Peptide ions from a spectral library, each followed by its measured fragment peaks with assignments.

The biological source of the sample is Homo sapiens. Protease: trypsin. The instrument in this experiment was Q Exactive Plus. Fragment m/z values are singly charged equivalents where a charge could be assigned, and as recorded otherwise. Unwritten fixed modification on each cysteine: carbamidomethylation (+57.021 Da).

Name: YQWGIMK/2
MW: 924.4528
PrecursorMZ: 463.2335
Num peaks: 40
104.0528 36 imm(M)
119.0495 48
129.1023 83 y1-H2O
130.0864 49 y1-NH3
136.0755 999 imm(Y)
147.0441 50
147.1127 87 y1
159.0913 56 imm(W)
167.0550 60
170.0599 35
175.1183 39
181.0968 348
223.0631 53
244.1081 54 internal WG
258.0755 31
275.1015 105 b2-NH3
278.1530 198 y2
292.1284 209 b2
299.0622 51
342.0170 56
357.1909 105 internal WGI
359.0278 231
360.0274 390
372.6961 63
391.2357 31 y3
430.0876 377
440.2275 32
446.1191 67
448.2576 147 y4
468.2242 35
628.3569 56
634.3372 657 y5
729.3981 47
744.3823 34
745.3691 241 y6-NH3
762.3945 111 y6
826.4567 124
908.4270 38
1088.5470 69
1201.6252 44
Conf.: confident